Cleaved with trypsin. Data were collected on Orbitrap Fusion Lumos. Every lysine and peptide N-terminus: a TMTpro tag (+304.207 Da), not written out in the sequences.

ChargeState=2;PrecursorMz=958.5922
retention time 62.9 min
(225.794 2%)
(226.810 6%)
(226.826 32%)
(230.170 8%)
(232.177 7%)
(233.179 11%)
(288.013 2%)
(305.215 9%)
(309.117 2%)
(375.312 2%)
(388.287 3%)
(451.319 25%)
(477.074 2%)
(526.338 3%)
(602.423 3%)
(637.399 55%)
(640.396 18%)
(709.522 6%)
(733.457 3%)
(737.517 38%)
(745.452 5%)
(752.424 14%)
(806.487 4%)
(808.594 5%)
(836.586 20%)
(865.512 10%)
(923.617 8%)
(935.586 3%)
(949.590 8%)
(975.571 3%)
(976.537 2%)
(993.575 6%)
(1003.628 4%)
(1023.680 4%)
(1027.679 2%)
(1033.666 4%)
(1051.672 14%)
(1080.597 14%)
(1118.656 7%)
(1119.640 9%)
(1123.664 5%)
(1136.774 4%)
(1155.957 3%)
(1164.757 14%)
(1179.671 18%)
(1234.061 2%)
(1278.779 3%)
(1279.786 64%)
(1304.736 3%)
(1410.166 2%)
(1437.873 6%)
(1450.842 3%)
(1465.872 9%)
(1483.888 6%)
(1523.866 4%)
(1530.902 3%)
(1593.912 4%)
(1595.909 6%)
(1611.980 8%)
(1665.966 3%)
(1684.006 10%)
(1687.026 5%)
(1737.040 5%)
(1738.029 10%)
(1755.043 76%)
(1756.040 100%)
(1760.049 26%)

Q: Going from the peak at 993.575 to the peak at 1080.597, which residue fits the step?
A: The gap amounts to 87.022; the matching residue is serine (S) at residue mass 87.032.

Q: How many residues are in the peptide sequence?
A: 8 residues in total.

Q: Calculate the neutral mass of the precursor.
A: A neutral mass of 1915.170 Da follows from (m/z − 1.00728) × 2.

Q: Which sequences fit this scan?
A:
- KVSQLDWK (secure)

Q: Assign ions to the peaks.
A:
305.215: intact tag
451.319: y1
526.338: b4++
637.399: y2
640.396: b6++
709.522: a1
737.517: b1
752.424: y3
808.594: a2
836.586: b2
865.512: y4
923.617: b3
949.590: prec-H2O++
976.537: y5-NH3
993.575: y5
1023.680: a4
1033.666: b4-H2O
1051.672: b4
1080.597: y6
1164.757: b5
1179.671: y7
1279.786: b6
1437.873: a7
1465.872: b7

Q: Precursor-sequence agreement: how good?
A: The calculated m/z equals 958.5929; accordingly, the error equals -0.7 ppm.

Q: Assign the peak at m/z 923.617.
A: It is b3 at m/z 923.617: the first 3 residues (KVS), charge 1+.

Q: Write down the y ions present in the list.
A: y1, y2, y3, y4, y5, y6 and y7.